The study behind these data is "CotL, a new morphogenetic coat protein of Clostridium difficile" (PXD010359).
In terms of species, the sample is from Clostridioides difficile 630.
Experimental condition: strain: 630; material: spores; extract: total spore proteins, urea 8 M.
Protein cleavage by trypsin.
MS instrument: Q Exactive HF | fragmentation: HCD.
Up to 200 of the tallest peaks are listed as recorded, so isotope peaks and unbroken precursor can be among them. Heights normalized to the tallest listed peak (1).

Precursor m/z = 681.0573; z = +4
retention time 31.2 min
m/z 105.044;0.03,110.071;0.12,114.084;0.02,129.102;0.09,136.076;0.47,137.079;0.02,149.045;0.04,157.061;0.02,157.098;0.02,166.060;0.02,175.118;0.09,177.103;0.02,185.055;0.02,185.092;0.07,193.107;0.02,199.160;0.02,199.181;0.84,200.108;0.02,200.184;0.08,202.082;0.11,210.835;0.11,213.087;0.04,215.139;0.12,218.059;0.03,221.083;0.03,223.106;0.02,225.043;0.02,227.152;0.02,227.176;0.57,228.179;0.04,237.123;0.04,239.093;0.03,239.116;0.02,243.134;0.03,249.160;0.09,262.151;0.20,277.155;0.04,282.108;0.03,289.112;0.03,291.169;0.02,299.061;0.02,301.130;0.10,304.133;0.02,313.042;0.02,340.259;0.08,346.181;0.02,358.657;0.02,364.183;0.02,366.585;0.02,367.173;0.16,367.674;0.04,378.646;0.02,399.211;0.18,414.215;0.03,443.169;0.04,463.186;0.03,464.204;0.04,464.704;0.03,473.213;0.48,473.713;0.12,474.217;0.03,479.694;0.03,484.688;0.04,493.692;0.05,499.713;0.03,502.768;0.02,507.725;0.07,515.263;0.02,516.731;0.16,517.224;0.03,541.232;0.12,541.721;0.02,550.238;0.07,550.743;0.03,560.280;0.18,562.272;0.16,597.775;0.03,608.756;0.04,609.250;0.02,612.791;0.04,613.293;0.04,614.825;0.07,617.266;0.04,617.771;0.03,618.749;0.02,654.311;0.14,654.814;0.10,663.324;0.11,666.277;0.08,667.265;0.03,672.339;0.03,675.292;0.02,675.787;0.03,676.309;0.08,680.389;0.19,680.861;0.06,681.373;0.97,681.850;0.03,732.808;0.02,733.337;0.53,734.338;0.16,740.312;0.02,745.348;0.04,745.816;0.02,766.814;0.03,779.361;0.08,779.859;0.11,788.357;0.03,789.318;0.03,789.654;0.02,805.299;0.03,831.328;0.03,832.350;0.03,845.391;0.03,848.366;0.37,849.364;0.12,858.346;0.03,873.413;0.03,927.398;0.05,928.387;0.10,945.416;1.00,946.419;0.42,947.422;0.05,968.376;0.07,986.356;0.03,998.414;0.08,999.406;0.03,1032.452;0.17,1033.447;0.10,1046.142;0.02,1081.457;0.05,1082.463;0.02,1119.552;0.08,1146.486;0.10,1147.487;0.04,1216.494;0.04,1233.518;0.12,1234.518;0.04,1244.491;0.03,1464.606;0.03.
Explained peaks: 110.071 imm H, 136.076 imm Y, 137.079 imm Y isotope, 157.098 SP-CO internal, 175.118 y1, 185.092 SP internal, 199.181 a2, 200.108 y3++, 200.184 a2 isotope, 202.082 SN internal, 213.087 PD internal, 218.059 GC(cam) internal, 227.176 b2, 228.179 b2 isotope, 239.116 HT internal, 249.160 IY-CO internal, 262.151 y2, 277.155 IY internal, 289.112 SNS internal, 301.130 YH internal, 340.259 b3, 358.657 y6-NH3++, 367.173 y6++, 367.674 y6++ isotope, 399.211 y3, 414.215 IYH internal, 464.204 y8-H2O++, 464.704 y8-H2O++ isotope, 473.213 y8++, 473.713 y8++ isotope, 474.217 y8++ 2nd isotope, 507.725 y9-H2O++, 515.263 IYHT internal, 516.731 y9++, 562.272 y4, 608.756 y11-NH3++, 612.791 b10++, 613.293 b10++ isotope, 617.266 y11++, 617.771 y11++ isotope, 654.311 b11-H2O++, 654.814 b11-H2O++ isotope, 663.324 b11++, 676.309 y5, 733.337 y6, 734.338 y6 isotope, 740.312 y19+++, 779.361 b13-H2O++, 779.859 b13-H2O++ isotope, 788.357 b13++, 831.328 y7-NH3, 832.350 y21+++, 845.391 b14++, 848.366 y7, 849.364 y7 isotope, 927.398 y8-H2O, 928.387 y8-NH3, 945.416 y8, 946.419 y8 isotope, 947.422 y8 2nd isotope, 1032.452 y9, 1033.447 y9 isotope, 1146.486 y10, 1147.487 y10 isotope, 1216.494 y11-NH3, 1233.518 y11, 1234.518 y11 isotope
Call: ILIYHTHGC(cam)ETYSNSPDGNYHSR
Confidence: 0.99
Competing matches: none
Mods: carbamidomethylation on C9
Theoretical neutral mass: 2720.2038 Da
Cleavages seen: 16 of 22
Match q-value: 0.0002
Protein match: Stage II sporulation protein P (spoIIP, Q182F7)
Position in protein: 136-158
Organism: Clostridioides difficile
Neutral mass: 2720.200 Da
Order not shown by the fragments: H5-E10